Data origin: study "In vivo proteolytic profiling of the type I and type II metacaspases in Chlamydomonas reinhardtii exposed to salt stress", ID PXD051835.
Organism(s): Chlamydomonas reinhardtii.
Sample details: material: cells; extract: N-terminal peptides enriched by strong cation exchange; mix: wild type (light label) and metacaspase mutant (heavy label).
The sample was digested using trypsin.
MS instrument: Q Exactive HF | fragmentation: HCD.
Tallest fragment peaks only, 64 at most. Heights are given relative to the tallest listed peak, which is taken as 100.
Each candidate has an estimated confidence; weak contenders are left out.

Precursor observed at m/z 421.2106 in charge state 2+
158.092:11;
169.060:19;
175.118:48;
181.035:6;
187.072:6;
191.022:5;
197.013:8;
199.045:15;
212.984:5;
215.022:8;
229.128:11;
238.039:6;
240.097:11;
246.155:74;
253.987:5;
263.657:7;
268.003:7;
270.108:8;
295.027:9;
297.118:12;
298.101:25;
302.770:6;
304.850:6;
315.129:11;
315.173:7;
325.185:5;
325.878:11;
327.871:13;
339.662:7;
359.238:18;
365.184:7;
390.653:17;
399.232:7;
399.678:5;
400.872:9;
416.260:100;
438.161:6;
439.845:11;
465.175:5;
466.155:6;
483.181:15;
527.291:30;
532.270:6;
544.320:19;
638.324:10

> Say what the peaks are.
175.12 y1
246.16 y2
359.24 y3
416.26 y4
544.32 y5
169.06 b2
298.10 b3
483.18 b5
158.09 y1-NH3
229.13 y2-NH3
399.23 y4-NH3
527.29 y5-NH3
465.18 b5-H2O
466.16 b5-NH3
270.11 a3
187.07 int GE
297.12 int GEQ-H2O
315.13 int GEQ

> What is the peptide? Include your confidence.
(pyro)-QGEQGLAR 0.99

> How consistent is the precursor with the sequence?
Compared with the calculated m/z (421.2118), the error amounts to -2.8 ppm.

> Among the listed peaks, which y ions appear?
y1, y2, y3, y4 and y5.